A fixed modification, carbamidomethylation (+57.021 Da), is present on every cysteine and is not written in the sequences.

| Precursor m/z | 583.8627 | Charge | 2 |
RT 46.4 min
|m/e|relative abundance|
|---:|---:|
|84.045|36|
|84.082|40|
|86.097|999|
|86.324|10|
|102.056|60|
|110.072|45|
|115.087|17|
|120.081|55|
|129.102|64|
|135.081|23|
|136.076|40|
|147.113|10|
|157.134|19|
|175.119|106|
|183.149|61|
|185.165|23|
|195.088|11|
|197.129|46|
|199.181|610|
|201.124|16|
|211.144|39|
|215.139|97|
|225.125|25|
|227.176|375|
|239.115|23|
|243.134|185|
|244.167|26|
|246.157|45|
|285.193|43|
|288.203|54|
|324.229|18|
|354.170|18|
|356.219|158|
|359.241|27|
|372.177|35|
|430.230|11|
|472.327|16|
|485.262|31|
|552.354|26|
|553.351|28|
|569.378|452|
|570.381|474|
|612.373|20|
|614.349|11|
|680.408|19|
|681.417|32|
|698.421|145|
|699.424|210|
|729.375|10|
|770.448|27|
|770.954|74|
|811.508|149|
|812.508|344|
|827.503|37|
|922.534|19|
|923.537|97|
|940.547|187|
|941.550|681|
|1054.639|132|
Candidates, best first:
  ILELEPLLAR - confident
Chemical formula: C54H95N13O15 | Theoretical neutral mass: 1165.7071 Da | Mass error: +3.2 ppm | Explained intensity: 59% | Backbone bonds with an ion: 8 of 9 | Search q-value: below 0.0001 | Order not fixed by the main ion series: none
Ion assignments:
- 175.119: y1
- 246.157: y2
- 359.241: y3
- 472.327: y4
- 569.378: y5
- 285.193: y5(2+)
- 698.421: y6
- 811.508: y7
- 940.547: y8
- 227.176: b2
- 356.219: b3
- 552.354: y5-NH3
- 680.408: y6-H2O
- 922.534: y8-H2O
- 199.181: a2
- 183.149: int PL-CO
- 211.144: int PL
- 215.139: int LE-CO
- 225.125: int LE-H2O
- 243.134: int LE
- 324.229: int PLL
- 372.177: int ELE
- 485.262: int LELE
- 84.045: Imm-E-H2O
- 86.097: Imm-L/I
- 102.056: Imm-E

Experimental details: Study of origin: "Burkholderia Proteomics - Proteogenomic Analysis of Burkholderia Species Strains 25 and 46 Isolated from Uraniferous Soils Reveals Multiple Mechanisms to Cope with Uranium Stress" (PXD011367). Sample species: Burkholderia sp. H5.7(2011). enzyme=trypsin. What were the spectra measured on? Q Exactive.